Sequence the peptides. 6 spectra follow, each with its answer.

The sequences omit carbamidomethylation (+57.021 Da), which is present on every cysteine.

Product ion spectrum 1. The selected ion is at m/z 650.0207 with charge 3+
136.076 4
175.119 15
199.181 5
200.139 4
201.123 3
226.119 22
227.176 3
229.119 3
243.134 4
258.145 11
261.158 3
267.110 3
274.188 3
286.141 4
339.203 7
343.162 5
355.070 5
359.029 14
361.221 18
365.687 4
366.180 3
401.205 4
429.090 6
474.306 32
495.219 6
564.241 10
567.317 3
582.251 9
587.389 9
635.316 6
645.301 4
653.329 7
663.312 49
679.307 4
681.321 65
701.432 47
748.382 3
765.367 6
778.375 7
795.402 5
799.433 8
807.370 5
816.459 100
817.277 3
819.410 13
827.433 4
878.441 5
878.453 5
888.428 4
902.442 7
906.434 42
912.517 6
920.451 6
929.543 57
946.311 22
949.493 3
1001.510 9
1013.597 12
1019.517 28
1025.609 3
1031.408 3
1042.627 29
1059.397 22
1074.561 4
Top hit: LDHESVPQLIDNLLSVR
Assignment confidence: 0.99
Also possible: none
Theoretical neutral mass: 1947.0425 Da | Species: Enterobacter cloacae | Neutral mass: 1947.040 Da
Annotated peaks: {"175.119": "y1", "199.181": "internal LI-CO", "201.123": "a2", "226.119": "internal PQ", "227.176": "internal LI", "229.119": "b2", "267.110": "internal HE", "274.188": "y2", "339.203": "internal PQL", "343.162": "internal IDN", "361.221": "y3", "366.180": "b3", "474.306": "y4", "495.219": "b4", "564.241": "b5-H2O", "567.317": "internal PQLID", "582.251": "b5", "587.389": "y5", "653.329": "a6", "663.312": "b6-H2O", "681.321": "b6", "701.432": "y6", "778.375": "b7", "799.433": "y7-NH3", "816.459": "y7", "878.441": "a8", "888.428": "b8-H2O", "906.434": "b8", "912.517": "y8-NH3", "929.543": "y8", "1001.510": "b9-H2O", "1019.517": "b9", "1025.609": "y9-NH3", "1042.627": "y9"}

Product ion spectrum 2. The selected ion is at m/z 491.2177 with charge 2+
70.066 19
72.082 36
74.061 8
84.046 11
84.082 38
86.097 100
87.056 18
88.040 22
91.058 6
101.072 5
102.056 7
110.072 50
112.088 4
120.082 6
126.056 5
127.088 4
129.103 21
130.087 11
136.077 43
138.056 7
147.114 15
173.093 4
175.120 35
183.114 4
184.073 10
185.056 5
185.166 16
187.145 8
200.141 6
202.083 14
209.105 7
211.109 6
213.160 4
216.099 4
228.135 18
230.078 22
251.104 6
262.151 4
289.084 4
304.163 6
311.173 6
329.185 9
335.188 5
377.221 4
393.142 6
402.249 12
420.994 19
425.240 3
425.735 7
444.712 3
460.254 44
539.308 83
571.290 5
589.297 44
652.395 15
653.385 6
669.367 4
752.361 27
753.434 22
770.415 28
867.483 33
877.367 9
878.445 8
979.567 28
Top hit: NDYEGVER
Assignment confidence: 0.98
Also possible: none
Theoretical neutral mass: 980.4199 Da | Neutral mass: 980.421 Da
Annotated peaks: {"72.082": "immonium V", "84.046": "immonium E-H2O", "87.056": "a1", "88.040": "immonium D", "102.056": "immonium E", "112.088": "immonium R-NH3", "136.077": "immonium Y", "175.120": "y1", "202.083": "a2", "230.078": "b2", "304.163": "y2", "393.142": "b3", "460.254": "y4", "571.290": "y5-H2O", "589.297": "y5", "752.361": "y6"}

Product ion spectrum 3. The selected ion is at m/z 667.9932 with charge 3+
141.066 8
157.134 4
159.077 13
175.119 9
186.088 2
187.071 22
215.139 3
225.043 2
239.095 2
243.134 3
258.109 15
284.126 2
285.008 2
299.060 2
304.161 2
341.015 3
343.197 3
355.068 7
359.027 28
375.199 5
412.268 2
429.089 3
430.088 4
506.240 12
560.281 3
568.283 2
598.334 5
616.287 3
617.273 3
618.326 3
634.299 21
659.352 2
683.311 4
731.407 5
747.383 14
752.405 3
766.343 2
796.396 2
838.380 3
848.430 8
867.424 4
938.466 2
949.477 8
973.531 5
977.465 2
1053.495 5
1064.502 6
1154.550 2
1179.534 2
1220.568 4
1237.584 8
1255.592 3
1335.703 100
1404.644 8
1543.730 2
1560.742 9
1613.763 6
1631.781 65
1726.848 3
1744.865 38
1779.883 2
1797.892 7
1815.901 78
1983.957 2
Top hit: GEAIARPQDDTTLQMAER
Assignment confidence: 0.99
Also possible: none
Theoretical neutral mass: 2000.9586 Da | Species: Enterobacter cloacae | Neutral mass: 2000.958 Da
Annotated peaks: {"159.077": "a2", "175.119": "y1", "187.071": "b2", "215.139": "internal TL", "258.109": "b3", "304.161": "y2", "343.197": "internal TLQ", "375.199": "y3", "412.268": "internal AIAR", "506.240": "y4", "598.334": "b6", "616.287": "y5-H2O", "617.273": "y5-NH3", "634.299": "y5", "747.383": "y6", "848.430": "y7", "938.466": "b9", "949.477": "y8", "1053.495": "b10", "1064.502": "y9", "1154.550": "b11", "1179.534": "y10", "1237.584": "b12-H2O", "1255.592": "b12", "1404.644": "y12", "1543.730": "y13-NH3", "1560.742": "y13", "1613.763": "y14-H2O", "1631.781": "y14", "1726.848": "y15-H2O", "1744.865": "y15", "1797.892": "y16-H2O", "1815.901": "y16"}

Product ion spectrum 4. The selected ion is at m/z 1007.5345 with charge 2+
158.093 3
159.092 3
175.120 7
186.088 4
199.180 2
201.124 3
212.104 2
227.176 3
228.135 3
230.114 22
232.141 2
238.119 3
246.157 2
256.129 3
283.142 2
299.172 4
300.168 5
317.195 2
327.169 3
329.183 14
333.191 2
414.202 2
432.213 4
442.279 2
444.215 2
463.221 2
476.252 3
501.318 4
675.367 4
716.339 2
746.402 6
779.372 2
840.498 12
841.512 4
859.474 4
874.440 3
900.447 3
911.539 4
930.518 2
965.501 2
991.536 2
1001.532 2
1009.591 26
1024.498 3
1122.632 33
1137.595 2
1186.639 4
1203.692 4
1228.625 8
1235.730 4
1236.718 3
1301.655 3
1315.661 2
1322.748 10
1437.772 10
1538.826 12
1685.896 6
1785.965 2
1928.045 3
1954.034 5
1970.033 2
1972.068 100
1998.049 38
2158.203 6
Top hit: TQVFTDSLNPAPLEALAAR
Assignment confidence: 0.99
Also possible: none
Theoretical neutral mass: 2013.0531 Da | Species: Enterobacter cloacae | Neutral mass: 2013.054 Da
Annotated peaks: {"158.093": "y1-NH3", "175.120": "y1", "212.104": "b2-H2O", "230.114": "b2", "246.157": "y2", "283.142": "internal NPA", "300.168": "y3-NH3", "317.195": "y3", "329.183": "b3", "463.221": "internal VFTD", "476.252": "b4", "501.318": "y5", "840.498": "y8", "874.440": "b8-H2O", "911.539": "y9", "1122.632": "y11", "1322.748": "y13", "1437.772": "y14", "1538.826": "y15", "1685.896": "y16"}

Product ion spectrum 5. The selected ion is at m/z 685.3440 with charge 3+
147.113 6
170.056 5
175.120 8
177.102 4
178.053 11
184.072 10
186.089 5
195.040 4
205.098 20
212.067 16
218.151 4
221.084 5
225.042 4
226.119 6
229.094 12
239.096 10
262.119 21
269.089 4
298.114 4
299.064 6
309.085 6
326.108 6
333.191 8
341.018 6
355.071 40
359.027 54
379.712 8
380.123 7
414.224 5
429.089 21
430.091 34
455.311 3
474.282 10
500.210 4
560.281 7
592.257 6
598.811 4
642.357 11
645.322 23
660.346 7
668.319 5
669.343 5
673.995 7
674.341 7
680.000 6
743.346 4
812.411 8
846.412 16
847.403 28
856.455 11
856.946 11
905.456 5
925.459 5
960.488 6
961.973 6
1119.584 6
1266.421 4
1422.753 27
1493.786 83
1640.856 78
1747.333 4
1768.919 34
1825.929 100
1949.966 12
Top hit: NNGGAFANINRPVSGATHEK
Assignment confidence: 0.90
Also possible: none
Theoretical neutral mass: 2053.0089 Da | Neutral mass: 2053.010 Da
Annotated peaks: {"147.113": "y1", "186.089": "internal AN", "212.067": "b2-NH3", "229.094": "b2", "269.089": "b3-NH3", "326.108": "b4-NH3", "812.411": "b17-H2O(2+)", "856.455": "y16(2+)", "961.973": "y19-NH3(2+)", "1422.753": "y13", "1493.786": "y14", "1640.856": "y15", "1768.919": "y17", "1825.929": "y18"}

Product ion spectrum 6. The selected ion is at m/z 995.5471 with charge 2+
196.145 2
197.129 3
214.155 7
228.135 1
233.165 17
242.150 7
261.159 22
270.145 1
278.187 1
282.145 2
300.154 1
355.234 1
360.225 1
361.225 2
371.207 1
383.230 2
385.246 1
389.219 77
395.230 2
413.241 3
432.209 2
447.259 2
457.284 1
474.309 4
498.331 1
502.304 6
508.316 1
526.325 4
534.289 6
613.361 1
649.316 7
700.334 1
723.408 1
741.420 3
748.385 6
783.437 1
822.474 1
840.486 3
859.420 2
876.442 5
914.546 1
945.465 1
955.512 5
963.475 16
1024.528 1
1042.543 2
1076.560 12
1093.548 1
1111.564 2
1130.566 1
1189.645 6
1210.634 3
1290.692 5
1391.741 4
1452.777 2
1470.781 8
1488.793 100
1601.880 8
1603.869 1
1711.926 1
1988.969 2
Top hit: FIQIPTTLLSQVDSSVGGK
Assignment confidence: 0.99
Also possible: none
Theoretical neutral mass: 1989.0783 Da | Species: Enterobacter cloacae | Neutral mass: 1989.080 Da
Annotated peaks: {"214.155": "internal IQ-CO", "228.135": "internal QV", "233.165": "a2", "242.150": "internal IQ", "261.159": "b2", "282.145": "internal PTT-H2O", "300.154": "internal PTT", "355.234": "internal IQI", "360.225": "y4", "361.225": "a3", "371.207": "b3-H2O", "389.219": "b3", "413.241": "internal IPTT", "447.259": "y5", "474.309": "a4", "502.304": "b4", "526.325": "internal PTTLL", "534.289": "y6", "613.361": "internal PTTLLS", "649.316": "y7", "748.385": "y8", "783.437": "b7-H2O", "859.420": "y9-NH3", "876.442": "y9", "945.465": "y10-H2O", "963.475": "y10", "1076.560": "y11", "1189.645": "y12", "1290.692": "y13", "1391.741": "y14", "1470.781": "y15-H2O", "1488.793": "y15", "1601.880": "y16", "1711.926": "b16-H2O"}

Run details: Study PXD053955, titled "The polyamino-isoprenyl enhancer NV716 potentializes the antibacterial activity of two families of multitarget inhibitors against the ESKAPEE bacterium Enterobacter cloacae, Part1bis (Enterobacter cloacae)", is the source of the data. The sample material stems from Enterobacter cloacae. Protease: trypsin. Which instrument? Q Exactive Plus. These are deconvoluted peaks, so an ion of higher charge, the precursor included, can appear at its 1+ m/z.